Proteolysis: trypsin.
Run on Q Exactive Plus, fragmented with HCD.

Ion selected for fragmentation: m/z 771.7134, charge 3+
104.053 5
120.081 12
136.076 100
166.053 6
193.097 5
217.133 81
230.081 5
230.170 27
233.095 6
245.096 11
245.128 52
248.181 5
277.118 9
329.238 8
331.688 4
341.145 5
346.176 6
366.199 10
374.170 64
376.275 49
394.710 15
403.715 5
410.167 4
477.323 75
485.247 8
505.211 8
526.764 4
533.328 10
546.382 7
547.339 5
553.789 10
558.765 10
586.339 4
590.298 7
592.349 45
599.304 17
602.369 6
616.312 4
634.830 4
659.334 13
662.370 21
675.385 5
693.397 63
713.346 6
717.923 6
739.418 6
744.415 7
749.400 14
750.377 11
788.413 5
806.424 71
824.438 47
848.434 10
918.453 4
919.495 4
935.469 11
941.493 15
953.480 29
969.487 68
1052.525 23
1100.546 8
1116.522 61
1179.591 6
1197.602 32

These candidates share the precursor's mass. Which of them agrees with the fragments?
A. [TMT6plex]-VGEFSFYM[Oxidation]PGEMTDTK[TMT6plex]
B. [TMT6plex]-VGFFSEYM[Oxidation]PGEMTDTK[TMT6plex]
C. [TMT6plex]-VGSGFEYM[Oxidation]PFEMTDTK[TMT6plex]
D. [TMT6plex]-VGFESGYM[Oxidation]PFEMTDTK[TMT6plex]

D, which is [TMT6plex]-VGFESGYM[Oxidation]PFEMTDTK[TMT6plex]. Ion types: b and y; matched: 9 for A, 8 for B, 13 for C and 16 for D.

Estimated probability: 99%
Ions assigned:
- immonium M, 104.053
- immonium F, 120.081
- immonium Y, 136.076
- PF-CO internal, 217.133
- intact tag, 230.170
- MT internal, 233.095
- M[Oxidation]P internal, 245.096
- PF internal, 245.128
- FE internal, 277.118
- b1, 329.238
- PFE internal, 374.170
- y1, 376.275
- y5-H2O 2+, 403.715
- y2, 477.323
- PFEM internal, 505.211
- b3, 533.328
- y8-H2O 2+, 590.298
- y3, 592.349
- y8 2+, 599.304
- b4, 662.370
- y4-H2O, 675.385
- y4, 693.397
- b5, 749.400
- parent-CH4SO 3+, 750.377
- b6-H2O, 788.413
- b6, 806.424
- y5, 824.438
- y6-H2O, 935.469
- a7, 941.493
- y6, 953.480
- b7, 969.487
- b8-CH4SO, 1052.525
- y7, 1100.546
- b8, 1116.522
- y8-H2O, 1179.591
- y8, 1197.602